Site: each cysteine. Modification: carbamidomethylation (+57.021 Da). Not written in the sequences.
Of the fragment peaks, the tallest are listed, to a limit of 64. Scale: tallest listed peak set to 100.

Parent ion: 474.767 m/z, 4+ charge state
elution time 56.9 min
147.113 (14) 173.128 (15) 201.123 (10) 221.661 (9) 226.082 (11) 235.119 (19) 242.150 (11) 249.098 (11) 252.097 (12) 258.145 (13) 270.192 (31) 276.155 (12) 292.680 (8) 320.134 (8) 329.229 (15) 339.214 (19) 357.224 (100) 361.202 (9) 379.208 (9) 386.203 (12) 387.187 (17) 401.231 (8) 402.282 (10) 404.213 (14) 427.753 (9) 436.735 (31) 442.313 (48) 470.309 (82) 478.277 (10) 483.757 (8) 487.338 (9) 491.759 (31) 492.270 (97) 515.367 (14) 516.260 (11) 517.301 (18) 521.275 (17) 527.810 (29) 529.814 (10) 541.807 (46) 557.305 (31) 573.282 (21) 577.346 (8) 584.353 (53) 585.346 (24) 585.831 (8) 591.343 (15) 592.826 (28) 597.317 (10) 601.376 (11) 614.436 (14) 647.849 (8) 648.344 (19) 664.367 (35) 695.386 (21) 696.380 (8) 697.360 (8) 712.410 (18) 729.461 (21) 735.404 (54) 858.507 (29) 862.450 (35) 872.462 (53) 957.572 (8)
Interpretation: RISINQALQHAFIQEK (prob. 99%)
Mods: none; Molecular formula: C84H138N26O24; Monoisotopic mass: 1895.0377 Da; Source protein: Serine/threonine-protein kinase PRP4 homolog (PRP4K, Q13523); Location: 991-1006; Taxon: Homo sapiens; Measured neutral mass: 1895.039 Da; Order not fixed by the main ion series: R1-I2, L8-Q9
Fragment ions: 147.113 (y_1+); 276.155 (y_2+); 404.213 (y_3+); 517.301 (y_4+); 664.367 (y_5+); 735.404 (y_6+); 872.462 (y_7+); 436.735 (y_7++); 557.305 (y_9++); 592.826 (y_10++); 270.192 (b_2+); 357.224 (b_3+); 470.309 (b_4+); 584.353 (b_5+); 292.680 (b_5++); 712.410 (b_6+); 258.145 (y_2-H2O+); 386.203 (y_3-H2O+); 387.187 (y_3-NH3+); 491.759 (y_8-H2O++); 647.849 (y_11-H2O++); 648.344 (y_11-NH3++); 339.214 (b_3-H2O+); 695.386 (b_6-NH3+); 329.229 (a_3+); 442.313 (a_4+); 173.128 (internal IS-CO); 201.123 (internal IS); 242.150 (internal LQ); 379.208 (internal LQH)

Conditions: Sample: Homo sapiens. Sample conditions: strain: U2OS; treatment: hydroxyurea; time: 24 h; extract: His10-SUMO-2 conjugate purification (denaturing). Proteins were digested with trypsin. Peptides were fragmented with HCD.